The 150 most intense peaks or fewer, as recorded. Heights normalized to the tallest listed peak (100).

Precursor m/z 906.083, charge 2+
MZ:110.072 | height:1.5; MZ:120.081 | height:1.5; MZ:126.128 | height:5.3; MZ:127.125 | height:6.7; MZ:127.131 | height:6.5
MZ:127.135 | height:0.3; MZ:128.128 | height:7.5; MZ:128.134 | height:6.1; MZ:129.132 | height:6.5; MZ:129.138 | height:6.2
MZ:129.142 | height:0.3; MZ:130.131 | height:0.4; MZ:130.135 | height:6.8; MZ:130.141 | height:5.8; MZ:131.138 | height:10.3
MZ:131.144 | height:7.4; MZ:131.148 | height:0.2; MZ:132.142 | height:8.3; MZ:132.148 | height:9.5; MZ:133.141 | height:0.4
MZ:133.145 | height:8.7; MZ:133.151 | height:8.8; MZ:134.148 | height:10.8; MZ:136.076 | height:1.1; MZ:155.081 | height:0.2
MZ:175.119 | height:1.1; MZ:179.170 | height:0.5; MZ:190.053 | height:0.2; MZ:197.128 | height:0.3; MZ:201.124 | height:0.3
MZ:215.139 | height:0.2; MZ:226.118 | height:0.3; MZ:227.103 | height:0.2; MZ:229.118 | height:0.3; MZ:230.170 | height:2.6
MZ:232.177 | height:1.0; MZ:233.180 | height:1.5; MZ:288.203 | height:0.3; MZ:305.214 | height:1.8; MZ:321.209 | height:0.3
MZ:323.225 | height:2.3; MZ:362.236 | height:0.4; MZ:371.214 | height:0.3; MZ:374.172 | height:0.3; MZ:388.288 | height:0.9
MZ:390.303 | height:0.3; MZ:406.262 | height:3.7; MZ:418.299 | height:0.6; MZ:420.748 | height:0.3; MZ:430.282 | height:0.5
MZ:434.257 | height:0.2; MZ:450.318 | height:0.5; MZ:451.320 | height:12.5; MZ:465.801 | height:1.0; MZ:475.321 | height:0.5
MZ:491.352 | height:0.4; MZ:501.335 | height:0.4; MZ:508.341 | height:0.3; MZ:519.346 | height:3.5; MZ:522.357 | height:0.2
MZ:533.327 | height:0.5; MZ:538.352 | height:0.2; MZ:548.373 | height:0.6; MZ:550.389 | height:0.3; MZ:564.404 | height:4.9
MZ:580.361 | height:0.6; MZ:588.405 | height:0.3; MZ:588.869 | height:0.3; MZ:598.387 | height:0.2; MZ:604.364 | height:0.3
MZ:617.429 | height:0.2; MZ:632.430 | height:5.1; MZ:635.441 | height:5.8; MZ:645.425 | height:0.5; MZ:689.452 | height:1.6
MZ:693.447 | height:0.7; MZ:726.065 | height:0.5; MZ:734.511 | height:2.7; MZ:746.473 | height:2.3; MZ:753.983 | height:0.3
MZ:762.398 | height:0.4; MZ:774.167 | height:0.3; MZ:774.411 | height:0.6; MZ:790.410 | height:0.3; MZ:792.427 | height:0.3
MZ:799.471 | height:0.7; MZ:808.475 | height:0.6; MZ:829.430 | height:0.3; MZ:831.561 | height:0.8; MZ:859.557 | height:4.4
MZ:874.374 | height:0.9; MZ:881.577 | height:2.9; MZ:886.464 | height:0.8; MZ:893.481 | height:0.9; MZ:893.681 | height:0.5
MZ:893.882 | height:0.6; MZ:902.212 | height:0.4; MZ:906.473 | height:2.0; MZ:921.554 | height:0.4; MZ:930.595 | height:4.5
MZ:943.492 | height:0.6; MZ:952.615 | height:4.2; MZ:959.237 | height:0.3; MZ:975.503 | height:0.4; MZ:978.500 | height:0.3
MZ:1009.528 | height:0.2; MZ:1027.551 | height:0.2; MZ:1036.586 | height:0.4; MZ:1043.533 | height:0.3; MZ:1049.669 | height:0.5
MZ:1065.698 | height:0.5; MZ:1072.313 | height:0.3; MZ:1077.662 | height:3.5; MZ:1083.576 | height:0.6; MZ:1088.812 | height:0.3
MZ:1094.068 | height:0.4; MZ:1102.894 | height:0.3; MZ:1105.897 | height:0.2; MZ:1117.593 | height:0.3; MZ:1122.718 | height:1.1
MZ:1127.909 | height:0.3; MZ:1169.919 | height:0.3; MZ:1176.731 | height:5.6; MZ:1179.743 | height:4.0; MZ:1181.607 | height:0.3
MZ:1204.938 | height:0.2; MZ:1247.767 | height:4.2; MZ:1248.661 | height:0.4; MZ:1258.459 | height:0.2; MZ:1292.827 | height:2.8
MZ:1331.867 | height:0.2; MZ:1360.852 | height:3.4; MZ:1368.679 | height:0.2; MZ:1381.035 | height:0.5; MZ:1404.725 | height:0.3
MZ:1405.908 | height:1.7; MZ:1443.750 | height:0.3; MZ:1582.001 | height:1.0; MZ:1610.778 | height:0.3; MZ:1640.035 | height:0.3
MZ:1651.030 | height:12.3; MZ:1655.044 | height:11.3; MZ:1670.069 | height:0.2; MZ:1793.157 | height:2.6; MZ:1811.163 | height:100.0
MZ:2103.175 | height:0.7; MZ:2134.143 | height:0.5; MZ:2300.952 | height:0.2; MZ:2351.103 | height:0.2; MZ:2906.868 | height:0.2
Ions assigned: 451.320 -> y1 | 564.404 -> y2 | 635.441 -> y3 | 734.511 -> y4 | 881.577 -> y5 | 952.615 -> y6 | 1065.698 -> y7 | 1122.718 -> y8 | 1179.743 -> y9 | 1292.827 -> y10 | 1405.908 -> y11 | 406.262 -> b1 | 519.346 -> b2 | 632.430 -> b3 | 689.452 -> b4 | 746.473 -> b5 | 859.557 -> b6 | 930.595 -> b7 | 1077.662 -> b8 | 1176.731 -> b9 | 1247.767 -> b10 | 1360.852 -> b11 | 617.429 -> y3-H2O | 501.335 -> b2-H2O | 491.352 -> a2 | 831.561 -> a6 | 1049.669 -> a8 | 1811.163 -> p | 120.081 -> imm. F | 305.214 -> whole tag | 126.128 -> reporter ion | 127.125 -> reporter ion | 127.131 -> reporter ion | 127.135 -> reporter ion | 128.128 -> reporter ion | 128.134 -> reporter ion | 129.132 -> reporter ion | 129.138 -> reporter ion | 129.142 -> reporter ion | 130.131 -> reporter ion | 130.135 -> reporter ion | 130.141 -> reporter ion | 131.138 -> reporter ion | 131.144 -> reporter ion | 131.148 -> reporter ion | 132.142 -> reporter ion | 132.148 -> reporter ion | 133.141 -> reporter ion | 133.145 -> reporter ion | 133.151 -> reporter ion | 134.148 -> reporter ion
Ranking:
#1 [TMTpro]-TILGGIAFVAIK[TMTpro] [almost certain, 99%]
Modified residues: a TMTpro tag on the N-terminus and a TMTpro tag on K12
Explained intensity: 81%
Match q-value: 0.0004
Measured neutral mass: 1810.151 Da

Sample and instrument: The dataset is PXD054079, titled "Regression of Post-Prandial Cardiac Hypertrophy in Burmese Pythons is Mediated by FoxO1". The biological material was derived from Python bivittatus. The sample: material: heart ventricle tissue; mixed: pooled feeding timepoints (TMT multiplex). enzyme=trypsin. Measurements were performed with Q Exactive HF-X as the instrument. Peaks come from MaxQuant's processed lists, in which most multiply charged fragments are given as 1+.